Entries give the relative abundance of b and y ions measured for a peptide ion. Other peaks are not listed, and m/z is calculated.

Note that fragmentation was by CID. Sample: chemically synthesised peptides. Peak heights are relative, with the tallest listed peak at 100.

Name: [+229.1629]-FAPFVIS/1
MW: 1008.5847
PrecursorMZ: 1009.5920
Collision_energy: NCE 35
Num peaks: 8
377.239 18 b1
448.276 45 b2
545.328 2 b3
562.324 4 y5
633.361 4 y6
692.397 26 b4
791.465 91 b5
904.549 100 b6

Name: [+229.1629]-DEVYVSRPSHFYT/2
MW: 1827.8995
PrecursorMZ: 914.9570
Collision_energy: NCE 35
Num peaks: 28
345.197 28 b1
430.197 3 y3
474.240 37 b2
539.790 3 b7^2
567.256 4 y4
573.308 28 b3
628.807 1 y10^2
631.833 12 b9^2
654.288 2 y5
678.341 3 y11^2
700.362 44 b10^2
736.371 37 b4
742.862 5 y12^2
751.341 33 y6
773.896 63 b11^2
835.440 34 b5
855.428 100 b12^2
907.442 2 y7
922.472 6 b6
994.474 29 y8
1078.573 29 b7
1093.542 25 y9
1175.626 1 b8
1256.606 39 y10
1262.658 4 b9
1355.674 27 y11
1399.717 3 b10
1484.717 26 y12

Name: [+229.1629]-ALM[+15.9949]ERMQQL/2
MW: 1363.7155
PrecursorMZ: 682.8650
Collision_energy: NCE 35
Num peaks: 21
260.160 7 y2
301.207 17 b1
338.184 3 y5^2
388.219 3 y3
414.291 14 b2
423.739 11 b5^2
476.223 1 y7^2
489.259 28 b6^2
519.260 6 y4
532.765 3 y8^2
553.288 17 b7^2
561.327 14 b3
617.318 100 b8^2
675.361 90 y5
690.369 8 b4
804.403 8 y6
846.471 4 b5
951.439 8 y7
977.511 3 b6
1064.523 8 y8
1105.570 4 b7

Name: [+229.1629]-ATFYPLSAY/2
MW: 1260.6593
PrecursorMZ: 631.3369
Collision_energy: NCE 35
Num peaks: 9
253.118 11 y2
340.150 11 y3
549.323 17 b3
550.287 89 y5
712.387 100 b4
713.350 33 y6
922.524 33 b6
1009.556 33 b7
1080.593 11 b8

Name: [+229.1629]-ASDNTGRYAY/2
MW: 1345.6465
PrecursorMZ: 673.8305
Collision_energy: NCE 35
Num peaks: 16
253.118 2 y2
301.207 7 b1
388.239 4 b2
466.243 37 b7^2
503.266 89 b3
547.775 14 b8^2
572.283 2 y4
583.294 30 b9^2
617.309 9 b4
629.304 4 y5
718.357 8 b5
730.352 5 y6
775.378 7 b6
844.395 100 y7
959.422 5 y8
1046.454 18 y9

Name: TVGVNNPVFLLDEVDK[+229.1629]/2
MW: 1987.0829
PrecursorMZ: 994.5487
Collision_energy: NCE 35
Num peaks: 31
357.213 2 b4
376.276 33 y1
471.256 4 b5
491.303 34 y2
585.299 8 b6
590.371 25 y3
604.342 2 y8^2
682.352 3 b7
702.403 17 y10^2
719.414 34 y4
759.424 6 y11^2
781.420 9 b8
816.446 12 y12^2
834.441 100 y5
865.980 5 y13^2
894.491 73 y14^2
928.489 17 b9
944.025 3 y15^2
947.525 100 y6
1041.573 9 b10
1060.609 78 y7
1154.657 7 b11
1207.677 73 y8
1269.684 10 b12
1306.746 10 y9
1398.726 3 b13
1403.798 92 y10
1497.795 4 b14
1517.841 18 y11
1612.822 8 b15
1631.884 11 y12

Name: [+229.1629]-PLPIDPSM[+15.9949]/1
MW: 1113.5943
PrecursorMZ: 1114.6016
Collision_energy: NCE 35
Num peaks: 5
440.307 8 b2
650.444 5 b4
675.302 3 y6
765.471 100 b5
949.556 8 b7

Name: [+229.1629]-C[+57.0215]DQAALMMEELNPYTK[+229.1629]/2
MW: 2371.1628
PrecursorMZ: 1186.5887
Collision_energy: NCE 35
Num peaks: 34
376.276 10 y1
390.201 5 b1
477.323 14 y2
505.228 43 b2
633.286 22 b3
640.387 5 y3
677.350 2 y9^2
704.323 31 b4
737.440 100 y4
775.361 53 b5
834.931 6 y12^2
851.482 37 y5
870.449 2 y13^2
888.445 61 b6
964.567 24 y6
991.992 4 y15^2
1019.485 48 b7
1093.609 24 y7
1150.526 26 b8
1222.652 20 y8
1279.568 28 b9
1353.692 35 y9
1408.611 35 b10
1484.733 34 y10
1521.695 29 b11
1597.817 18 y11
1635.738 54 b12
1668.854 14 y12
1732.791 1 b13
1739.891 7 y13
1867.949 14 y14
1895.854 4 b14
1982.976 3 y15
1996.902 3 b15

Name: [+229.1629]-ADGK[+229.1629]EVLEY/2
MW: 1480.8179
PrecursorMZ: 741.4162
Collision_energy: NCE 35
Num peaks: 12
301.207 3 b1
415.760 3 b4^2
416.234 29 b2
480.282 26 b5^2
529.816 34 b6^2
586.358 45 b7^2
650.879 100 b8^2
652.319 3 y5
959.556 2 b5
1058.625 2 b6
1066.598 28 y7
1181.625 5 y8